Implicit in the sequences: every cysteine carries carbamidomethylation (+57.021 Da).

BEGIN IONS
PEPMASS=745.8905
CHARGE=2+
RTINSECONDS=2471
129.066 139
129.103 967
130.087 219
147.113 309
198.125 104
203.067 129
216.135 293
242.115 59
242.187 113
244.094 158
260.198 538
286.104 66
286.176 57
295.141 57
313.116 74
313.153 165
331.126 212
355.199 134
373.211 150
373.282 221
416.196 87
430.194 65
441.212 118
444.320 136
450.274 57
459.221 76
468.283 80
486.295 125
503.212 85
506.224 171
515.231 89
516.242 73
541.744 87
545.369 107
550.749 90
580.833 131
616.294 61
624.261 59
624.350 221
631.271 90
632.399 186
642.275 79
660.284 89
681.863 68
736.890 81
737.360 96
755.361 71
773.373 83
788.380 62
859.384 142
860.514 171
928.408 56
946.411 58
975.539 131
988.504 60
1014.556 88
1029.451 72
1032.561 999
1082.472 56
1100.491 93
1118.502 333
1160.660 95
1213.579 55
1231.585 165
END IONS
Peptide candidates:
1. GADSKGDDLSTAILK: 99%
Mods: none; Error: +2.7 ppm; Protein: Transitional endoplasmic reticulum ATPase (VCP, P55072); Residues: 4-18
Fragment annotation: 147.113 is y1, 260.198 is y2, 373.282 is y3, 444.320 is y4, 545.369 is y5, 632.399 is y6, 860.514 is y8, 975.539 is y9, 1032.561 is y10, 1160.660 is y11, 580.833 is y11 2+, 624.350 is y12 2+, 681.863 is y13 2+, 129.066 is b2, 244.094 is b3, 331.126 is b4, 459.221 is b5, 516.242 is b6, 631.271 is b7, 859.384 is b9, 430.194 is b9 2+, 946.411 is b10, 1118.502 is b12, 1231.585 is b13, 616.294 is b13 2+, 129.103 is y1-H2O, 130.087 is y1-NH3, 242.187 is y2-H2O, 1014.556 is y10-H2O, 313.116 is b4-H2O, 441.212 is b5-H2O, 928.408 is b10-H2O, 1029.451 is b11-H2O, 515.231 is b11-H2O 2+, 1100.491 is b12-H2O, 550.749 is b12-H2O 2+, 1213.579 is b13-H2O, 736.890 is prec-H2O 2+, 198.125 is int. SK-H2O, 203.067 is int. DS, 216.135 is int. SK, 286.176 is int. TAI, 373.211 is int. LSTA

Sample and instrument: The specimen is from Homo sapiens. Frag. method: HCD.